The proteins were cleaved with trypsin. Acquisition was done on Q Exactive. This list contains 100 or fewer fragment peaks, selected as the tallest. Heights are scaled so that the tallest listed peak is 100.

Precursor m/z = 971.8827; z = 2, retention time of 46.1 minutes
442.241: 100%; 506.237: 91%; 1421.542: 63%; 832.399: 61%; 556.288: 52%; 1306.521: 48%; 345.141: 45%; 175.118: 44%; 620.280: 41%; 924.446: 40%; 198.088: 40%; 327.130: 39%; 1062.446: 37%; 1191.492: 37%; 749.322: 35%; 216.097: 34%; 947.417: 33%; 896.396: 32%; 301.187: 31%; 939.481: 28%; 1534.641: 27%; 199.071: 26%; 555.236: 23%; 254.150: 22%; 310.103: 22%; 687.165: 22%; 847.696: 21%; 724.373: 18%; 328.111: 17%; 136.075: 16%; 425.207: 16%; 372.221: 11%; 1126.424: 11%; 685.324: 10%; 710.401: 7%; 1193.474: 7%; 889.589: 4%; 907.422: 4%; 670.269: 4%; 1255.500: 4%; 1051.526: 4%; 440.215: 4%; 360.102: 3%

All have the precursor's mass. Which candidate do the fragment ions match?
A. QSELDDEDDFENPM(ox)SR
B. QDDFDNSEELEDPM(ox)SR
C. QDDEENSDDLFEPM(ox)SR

A. Ion matches (b and y): 8 for A, 3 for B and 2 for C.

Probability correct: 0.99
Peak assignments:
- y(1), 175.118
- b(2)-H2O, 198.088
- b(2)-NH3, 199.071
- b(2), 216.097
- b(3)-H2O, 327.130
- b(3)-NH3, 328.111
- b(3), 345.141
- int(DDE), 360.102
- b(4)-H2O, 440.215
- y(4)-CH4SO, 442.241
- y(4), 506.237
- b(5)-H2O, 555.236
- y(5), 620.280
- b(6)-H2O, 670.269
- y(6)-CH4SO, 685.324
- y(6), 749.322
- y(7), 896.396
- y(8)-CH4SO, 947.417
- y(9)-CH4SO, 1062.446
- y(10)-CH4SO, 1191.492
- y(10), 1255.500
- y(11)-CH4SO, 1306.521
- y(12)-CH4SO, 1421.542